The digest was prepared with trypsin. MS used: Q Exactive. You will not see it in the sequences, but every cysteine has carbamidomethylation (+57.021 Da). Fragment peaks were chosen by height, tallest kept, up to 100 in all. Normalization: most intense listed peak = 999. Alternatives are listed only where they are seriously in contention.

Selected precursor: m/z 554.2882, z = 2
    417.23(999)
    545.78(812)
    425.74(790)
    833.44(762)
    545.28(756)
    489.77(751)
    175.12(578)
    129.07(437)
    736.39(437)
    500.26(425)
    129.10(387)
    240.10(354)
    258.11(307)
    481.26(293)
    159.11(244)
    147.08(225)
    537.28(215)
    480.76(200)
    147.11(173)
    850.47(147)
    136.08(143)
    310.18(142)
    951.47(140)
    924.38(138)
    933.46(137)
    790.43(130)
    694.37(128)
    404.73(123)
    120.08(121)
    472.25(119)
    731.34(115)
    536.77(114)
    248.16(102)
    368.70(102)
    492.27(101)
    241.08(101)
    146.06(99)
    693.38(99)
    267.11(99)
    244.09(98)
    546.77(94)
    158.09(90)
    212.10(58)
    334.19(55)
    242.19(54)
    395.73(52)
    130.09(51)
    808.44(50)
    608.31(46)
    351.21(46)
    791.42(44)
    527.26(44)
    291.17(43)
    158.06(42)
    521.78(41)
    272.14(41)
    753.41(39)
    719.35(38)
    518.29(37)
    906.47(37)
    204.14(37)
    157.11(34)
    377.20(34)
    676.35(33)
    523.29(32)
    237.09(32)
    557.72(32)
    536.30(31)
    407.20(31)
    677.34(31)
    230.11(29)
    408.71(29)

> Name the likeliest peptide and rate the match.
EQPPRPNNR
Confidence: near certain

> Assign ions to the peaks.
175.12: y1, 500.26: y4, 753.41: y6, 850.47: y7, 425.74: y7^2+, 489.77: y8^2+, 258.11: b2, 608.31: b5, 933.46: b8, 157.11: y1-H2O, 158.09: y1-NH3, 272.14: y2-NH3, 736.39: y6-NH3, 368.70: y6-NH3^2+, 833.44: y7-NH3, 417.23: y7-NH3^2+, 481.26: y8-NH3^2+, 240.10: b2-H2O, 241.08: b2-NH3, 230.11: a2, 545.28: p-H2O^2+, 545.78: p-NH3^2+, 212.10: PN internal, 351.21: PPR internal, 676.35: PPRPNN internal